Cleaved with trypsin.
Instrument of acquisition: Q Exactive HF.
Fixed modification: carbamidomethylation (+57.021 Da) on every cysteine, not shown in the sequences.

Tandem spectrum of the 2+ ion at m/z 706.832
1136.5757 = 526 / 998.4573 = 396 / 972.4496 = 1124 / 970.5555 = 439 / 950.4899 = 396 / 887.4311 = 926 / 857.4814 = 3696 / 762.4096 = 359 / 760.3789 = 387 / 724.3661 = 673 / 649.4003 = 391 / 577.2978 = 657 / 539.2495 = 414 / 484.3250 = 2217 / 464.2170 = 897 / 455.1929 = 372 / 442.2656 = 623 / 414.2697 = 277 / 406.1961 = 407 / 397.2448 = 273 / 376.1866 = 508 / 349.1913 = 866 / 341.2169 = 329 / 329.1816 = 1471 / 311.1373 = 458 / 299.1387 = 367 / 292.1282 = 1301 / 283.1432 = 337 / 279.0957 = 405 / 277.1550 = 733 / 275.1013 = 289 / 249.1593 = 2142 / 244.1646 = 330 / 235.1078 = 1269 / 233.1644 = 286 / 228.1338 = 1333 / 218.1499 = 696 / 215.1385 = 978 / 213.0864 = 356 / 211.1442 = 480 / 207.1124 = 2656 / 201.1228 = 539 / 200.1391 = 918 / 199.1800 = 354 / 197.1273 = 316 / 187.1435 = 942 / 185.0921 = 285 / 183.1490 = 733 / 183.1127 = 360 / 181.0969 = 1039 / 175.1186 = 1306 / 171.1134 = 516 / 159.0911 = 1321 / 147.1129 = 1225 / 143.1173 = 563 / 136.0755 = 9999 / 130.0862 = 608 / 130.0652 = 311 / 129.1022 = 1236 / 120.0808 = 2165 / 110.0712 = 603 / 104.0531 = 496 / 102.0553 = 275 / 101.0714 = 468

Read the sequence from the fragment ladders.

Precursor: m/z 706.832; charge: 2+; neutral mass: 1411.649 Da.

The y series is read from the C-terminus and starts from water plus a proton (19.018):
y1 147.1129: +128.0951 = K
y2 218.1499: +71.0370 = A
y3 349.1913: +131.0414 = M
y4 464.2170: +115.0257 = D
y5 577.2978: +113.0808 = L/I
y6 724.3661: +147.0683 = F
y7 887.4311: +163.0650 = Y
Delta (MH+ - last y): 525.23 = a gap, not read here

These singly charged ions give only part of the sequence: [525.23]YFLDMAK. Read L as L or I.

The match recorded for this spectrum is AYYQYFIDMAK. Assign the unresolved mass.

- AYYQ: calculated 525.222, observed 525.23
Its calculated mass is 1411.648 Da, and the precursor gives 1411.649.

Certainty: confident
Ions assigned: Imm-Q 101.0714, Imm-M 104.0531, Imm-F 120.0808, y1-H2O 129.1022, y1-NH3 130.0862, Imm-Y 136.0755, y1 147.1129, y2-H2O 200.1391, y2-NH3 201.1228, a2 207.1124, y2 218.1499, b2 235.1078, int YF-CO 283.1432, int YQ 292.1282, int YF 311.1373, y3 349.1913, int FID 376.1866, int YYQ 455.1929, y4 464.2170, int YFID 539.2495, y5 577.2978, y6 724.3661, y7 887.4311, y8-NH3 998.4573